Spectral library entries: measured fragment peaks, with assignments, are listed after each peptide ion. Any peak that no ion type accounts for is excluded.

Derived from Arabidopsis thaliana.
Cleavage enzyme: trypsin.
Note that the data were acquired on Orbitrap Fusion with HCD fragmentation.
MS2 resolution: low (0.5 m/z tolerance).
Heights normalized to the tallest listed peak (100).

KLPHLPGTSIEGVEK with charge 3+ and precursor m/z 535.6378
238.9:34 (b4 2+), 276.1:24 (y2), 375.0:25 (y3), 466.4:23 (b9 2+), 476.3:63 (b4),
477.2:28 (b4 isotope), 508.8:100 (y10 2+), 561.4:55 (y5), 562.4:22 (y5 isotope), 589.2:37 (b5),
682.6:25 (y13 2+), 761.4:36 (y7), 862.4:28 (y8), 919.4:60 (y9), 920.5:30 (y9 isotope),
1016.6:95 (y10), 1017.6:67 (y10 isotope)
P(correct): 0.99

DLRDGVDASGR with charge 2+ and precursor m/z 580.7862
201.1:6 (a2), 215.1:3 (y2-NH3), 229.1:3 (b2), 301.2:5 (y3-H2O), 385.2:3 (b3),
390.3:23 (y4), 391.3:3 (y4 isotope), 500.2:4 (b4), 505.3:4 (y5), 523.5:100 (y10 2+),
656.3:6 (b6), 657.5:3 (b6 isotope), 661.4:9 (y7), 662.3:3 (y7 isotope), 771.4:14 (b7),
772.3:6 (b7 isotope), 776.3:8 (y8), 777.2:3 (y8 isotope), 842.3:3 (b8), 915.5:5 (y9-NH3),
916.4:2 (y9-NH3 isotope), 929.5:2 (b9), 930.3:1 (b9 isotope), 986.4:2 (b10), 987.5:2 (b10 isotope)
P(correct): 0.99

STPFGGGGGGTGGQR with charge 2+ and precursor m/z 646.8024
268.1:3 (b3-H2O), 417.3:2 (y4), 504.5:8 (y12 2+), 518.3:2 (y5), 543.7:3 (y13-H2O 2+),
553.0:100 (y13 2+), 575.3:3 (y6), 603.3:3 (y14 2+), 632.3:4 (y7), 637.8:5 (p-H2O 2+),
689.4:6 (y8), 746.4:11 (y9), 803.4:16 (y10), 804.4:6 (y10 isotope), 860.4:60 (y11),
861.5:23 (y11 isotope), 1007.4:20 (y12), 1008.6:13 (y12 isotope), 1104.5:13 (y13), 1105.5:10 (y13 isotope)
P(correct): 0.99